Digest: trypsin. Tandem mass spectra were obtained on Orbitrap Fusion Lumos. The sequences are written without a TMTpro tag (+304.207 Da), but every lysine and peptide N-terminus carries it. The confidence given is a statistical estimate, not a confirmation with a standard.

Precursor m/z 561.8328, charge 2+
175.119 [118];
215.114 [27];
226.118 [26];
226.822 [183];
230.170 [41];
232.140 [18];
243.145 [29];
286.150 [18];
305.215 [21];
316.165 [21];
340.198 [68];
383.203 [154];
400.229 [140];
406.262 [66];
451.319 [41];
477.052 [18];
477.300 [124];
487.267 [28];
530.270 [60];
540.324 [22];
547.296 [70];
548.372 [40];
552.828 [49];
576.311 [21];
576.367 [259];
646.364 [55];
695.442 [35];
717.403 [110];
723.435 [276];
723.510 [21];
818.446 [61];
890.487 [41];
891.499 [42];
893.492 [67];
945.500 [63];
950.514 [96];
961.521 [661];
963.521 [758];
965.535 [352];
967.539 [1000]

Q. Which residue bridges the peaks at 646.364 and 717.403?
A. Spacing 71.039 -> alanine (A), residue mass 71.037.

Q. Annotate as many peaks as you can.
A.
175.119 y1
215.114 y2-17
226.118 int. PAG
232.140 y2
286.150 y3-17
305.215 tag ion
316.165 int. FPA
383.203 y4-17
400.229 y4
406.262 b1
477.300 b2
530.270 y5-17
547.296 y5
548.372 a3
552.828 precursor-18^2+
576.367 b3
646.364 y6
695.442 a4
717.403 y7
723.435 b4

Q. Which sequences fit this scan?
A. TAVFPAGR (99%)

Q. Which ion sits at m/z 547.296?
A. Assignment for m/z 547.296: y5, i.e. the last 5 residues (FPAGR), charge 1+.

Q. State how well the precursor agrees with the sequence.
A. The computed m/z is 561.8332; the error is therefore -0.7 ppm.